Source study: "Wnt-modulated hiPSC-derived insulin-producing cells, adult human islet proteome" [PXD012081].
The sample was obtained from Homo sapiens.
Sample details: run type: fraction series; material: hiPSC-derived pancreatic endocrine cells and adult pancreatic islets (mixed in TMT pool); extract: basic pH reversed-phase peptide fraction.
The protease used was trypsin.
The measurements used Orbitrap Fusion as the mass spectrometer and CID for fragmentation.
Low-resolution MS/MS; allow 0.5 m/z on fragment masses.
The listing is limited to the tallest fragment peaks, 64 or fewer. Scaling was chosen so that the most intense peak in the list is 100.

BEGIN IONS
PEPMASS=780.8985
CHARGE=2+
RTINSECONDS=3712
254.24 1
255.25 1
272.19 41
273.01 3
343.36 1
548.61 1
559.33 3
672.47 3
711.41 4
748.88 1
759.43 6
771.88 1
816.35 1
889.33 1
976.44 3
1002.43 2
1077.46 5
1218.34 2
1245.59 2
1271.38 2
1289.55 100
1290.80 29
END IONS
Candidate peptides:
1. (+229.16)-ISELSGC(+57.02)TPDPR | 99%
Modifications: a TMT 6/10/11-plex tag on the N-terminus and carbamidomethylation on C7 | Mass error: +0.5 ppm | Intensity explained: 76% | Bond coverage: 7 of 11 | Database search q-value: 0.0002 | From protein: L-2-hydroxyglutarate dehydrogenase, mitochondrial (L2HGDH, Q9H9P8) | Measured neutral mass: 1559.782 Da
Fragment annotation: 272.19: y2, 559.33: b3, 672.47: b4, 759.43: b5, 816.35: b6, 976.44: b7, 1002.43: y9, 1077.46: b8, 1289.55: b10